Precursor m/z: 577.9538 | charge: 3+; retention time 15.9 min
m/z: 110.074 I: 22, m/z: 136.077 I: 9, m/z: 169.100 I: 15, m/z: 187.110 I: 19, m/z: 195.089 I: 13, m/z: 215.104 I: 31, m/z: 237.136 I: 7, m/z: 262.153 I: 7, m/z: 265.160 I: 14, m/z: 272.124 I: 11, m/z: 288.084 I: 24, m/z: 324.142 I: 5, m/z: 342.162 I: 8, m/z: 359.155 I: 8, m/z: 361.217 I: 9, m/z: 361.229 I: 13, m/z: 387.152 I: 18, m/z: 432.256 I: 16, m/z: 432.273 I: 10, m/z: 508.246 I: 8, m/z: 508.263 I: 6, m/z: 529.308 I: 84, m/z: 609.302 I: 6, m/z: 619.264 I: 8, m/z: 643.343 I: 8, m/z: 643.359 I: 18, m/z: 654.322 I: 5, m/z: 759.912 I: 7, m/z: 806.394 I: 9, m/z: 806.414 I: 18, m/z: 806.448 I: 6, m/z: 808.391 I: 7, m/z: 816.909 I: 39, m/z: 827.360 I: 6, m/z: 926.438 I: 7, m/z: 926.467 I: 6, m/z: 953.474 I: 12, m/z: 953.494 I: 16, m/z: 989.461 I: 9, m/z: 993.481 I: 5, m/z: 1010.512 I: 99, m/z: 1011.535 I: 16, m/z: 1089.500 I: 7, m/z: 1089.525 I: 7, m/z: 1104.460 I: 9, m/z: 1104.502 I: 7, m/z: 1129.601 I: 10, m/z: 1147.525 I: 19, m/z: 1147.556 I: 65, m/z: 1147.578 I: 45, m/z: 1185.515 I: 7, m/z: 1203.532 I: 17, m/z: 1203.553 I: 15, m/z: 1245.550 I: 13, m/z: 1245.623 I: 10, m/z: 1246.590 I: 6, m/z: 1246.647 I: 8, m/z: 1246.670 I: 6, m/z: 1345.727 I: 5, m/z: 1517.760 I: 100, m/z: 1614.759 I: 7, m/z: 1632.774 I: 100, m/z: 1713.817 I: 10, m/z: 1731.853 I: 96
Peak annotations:
  262.153 y2
  361.217 y3
  432.256 y4
  529.308 y5
  265.160 y5(2+)
  643.359 y6
  806.414 y7
  953.474 y8
  1010.512 y9
  1147.556 y10
  1246.647 y11
  1345.727 y12
  1517.760 y14
  1632.774 y15
  816.909 y15(2+)
  215.104 b2
  272.124 b3
  387.152 b4
  926.438 b9
  1089.500 b10
  1203.553 b11
  993.481 y9-17
  1614.759 y15-18
  808.391 y15-17(2+)
  1185.515 b11-18
  187.110 a2
  359.155 a4
  1731.853 precursor
  169.100 internal-PA
  195.089 internal-HG
  237.136 internal-VH
  288.084 internal-DGD
  342.162 internal-HGF
  110.074 immonium H
  136.077 immonium Y
Top candidate: VDGDVVHGFYNPAVSR
Estimated probability: 99%
Mods: none | Calculated mass: 1730.8376 Da | Measured neutral mass: 1730.840 Da | Residues the ladder does not order: S15-R16

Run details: The sample under study is from Homo sapiens. Sample conditions: run type: fraction series; strain: IHW09072; material: HLA-homozygous B lymphoblastoid cells; medium: RPMI with 15% fetal bovine serum and sodium pyruvate; extract: HLA-DQ-bound peptides (SPVL3 antibody affinity eluate); fraction: RP-HPLC fraction 20. The peptides under study were measured in the absence of a protease digestion step. The data come from TripleTOF 5600.